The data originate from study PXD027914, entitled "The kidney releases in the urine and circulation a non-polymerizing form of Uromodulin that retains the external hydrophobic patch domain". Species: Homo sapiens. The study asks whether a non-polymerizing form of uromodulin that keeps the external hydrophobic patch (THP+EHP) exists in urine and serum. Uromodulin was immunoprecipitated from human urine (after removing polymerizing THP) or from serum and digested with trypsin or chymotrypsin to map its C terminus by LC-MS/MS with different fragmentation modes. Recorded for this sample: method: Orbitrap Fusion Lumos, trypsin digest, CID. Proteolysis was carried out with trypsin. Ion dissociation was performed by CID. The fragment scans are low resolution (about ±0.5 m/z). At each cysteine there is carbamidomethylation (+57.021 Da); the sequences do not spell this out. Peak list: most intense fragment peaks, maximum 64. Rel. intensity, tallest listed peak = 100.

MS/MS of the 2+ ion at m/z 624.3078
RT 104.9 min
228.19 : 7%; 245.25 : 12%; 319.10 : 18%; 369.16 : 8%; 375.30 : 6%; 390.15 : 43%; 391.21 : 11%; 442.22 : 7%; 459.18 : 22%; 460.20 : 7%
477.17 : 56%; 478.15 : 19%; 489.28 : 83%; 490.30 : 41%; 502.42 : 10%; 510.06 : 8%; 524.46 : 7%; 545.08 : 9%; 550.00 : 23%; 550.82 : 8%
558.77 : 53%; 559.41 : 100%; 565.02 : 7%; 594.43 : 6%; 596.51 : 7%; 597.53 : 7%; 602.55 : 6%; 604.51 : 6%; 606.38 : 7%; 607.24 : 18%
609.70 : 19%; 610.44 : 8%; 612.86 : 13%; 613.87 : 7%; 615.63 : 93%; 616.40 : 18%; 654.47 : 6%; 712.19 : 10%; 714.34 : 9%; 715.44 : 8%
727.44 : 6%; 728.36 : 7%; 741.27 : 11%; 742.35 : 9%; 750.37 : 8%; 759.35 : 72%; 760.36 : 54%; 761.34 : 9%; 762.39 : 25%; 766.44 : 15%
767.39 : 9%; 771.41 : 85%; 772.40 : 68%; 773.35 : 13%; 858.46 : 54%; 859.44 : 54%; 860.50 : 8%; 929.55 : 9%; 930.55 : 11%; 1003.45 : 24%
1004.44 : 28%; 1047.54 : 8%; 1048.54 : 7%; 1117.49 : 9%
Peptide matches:
1) SCAASGPQPFLL (prob. 0.99)
Theoretical neutral mass: 1246.6016 Da; Precursor mass error: -0.4 ppm; Intensity explained: 45%; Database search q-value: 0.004; Taxon: Homo sapiens; Neutral mass: 1246.601 Da; Peptide ends: one end was not made by the enzyme
Fragment annotation:
615.63 → p-H2O++
771.41 → y7+
489.28 → y4+
759.35 → b8+
477.17 → b5+
858.46 → y8+
390.15 → b4+
1003.45 → b10+
459.18 → b5-H2O+
478.15 → b5+ isotope
319.10 → b3+
245.25 → y2+
741.27 → b8-H2O+
391.21 → b4+ isotope
714.34 → y6+
929.55 → y9+
460.20 → b5-H2O+ isotope
228.19 → y2-NH3+
375.30 → y3-NH3+